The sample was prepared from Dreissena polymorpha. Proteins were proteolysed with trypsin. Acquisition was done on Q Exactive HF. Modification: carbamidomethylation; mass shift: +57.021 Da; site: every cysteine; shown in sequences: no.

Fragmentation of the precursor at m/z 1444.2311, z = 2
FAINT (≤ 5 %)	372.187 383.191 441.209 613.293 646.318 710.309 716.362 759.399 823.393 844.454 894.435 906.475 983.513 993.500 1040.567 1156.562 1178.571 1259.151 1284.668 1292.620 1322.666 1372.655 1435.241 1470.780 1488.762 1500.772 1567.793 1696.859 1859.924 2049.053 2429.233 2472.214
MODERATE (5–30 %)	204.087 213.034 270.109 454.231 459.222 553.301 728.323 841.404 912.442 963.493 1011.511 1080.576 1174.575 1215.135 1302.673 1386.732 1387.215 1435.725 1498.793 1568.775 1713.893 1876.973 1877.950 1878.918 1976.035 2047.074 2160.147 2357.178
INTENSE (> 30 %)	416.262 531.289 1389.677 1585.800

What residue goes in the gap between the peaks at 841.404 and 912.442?
A gap of 71.038 fits alanine (A), residue mass 71.037.

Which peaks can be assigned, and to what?
416.262  y3
531.289  y4
646.318  y5
759.399  y6
906.475  y7
963.493  y8
1178.571  y10
1292.620  y11
1389.677  y12
1488.762  y13
1585.800  y14
1713.893  y15
1876.973  y16
1976.035  y17
2047.074  y18
2160.147  y19
1080.576  y19^2+
2429.233  y22
1215.135  y22^2+
1322.666  y25^2+
1386.732  y26^2+
372.187  b4
459.222  b5
613.293  b7
728.323  b8
841.404  b9
912.442  b10
1011.511  b11
1174.575  b12
1302.673  b13
1498.793  b15
2357.178  b23
2472.214  b24
1372.655  y12-NH3
1567.793  y14-H2O
1568.775  y14-NH3
1696.859  y15-NH3
1859.924  y16-NH3
441.209  b5-H2O
710.309  b8-H2O
823.393  b9-H2O
894.435  b10-H2O
993.500  b11-H2O
1156.562  b12-H2O
1284.668  b13-H2O
983.513  a11
1435.241  precursor-H2O^2+
1435.725  precursor-NH3^2+
270.109  int(PGD)
383.191  int(PGDI)
454.231  int(PGDIA)
553.301  int(PGDIAV)

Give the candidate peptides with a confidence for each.
DKGASPGDIAVYKPVPNSQGFLDDLQR (confidence 99%)

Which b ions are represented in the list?
b4, b5, b7, b8, b9, b10, b11, b12, b13, b15, b23 and b24.

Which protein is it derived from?
Vitellogenin domain-containing protein (DPMN_192633, A0A9D4BFA6), residues 102 to 128.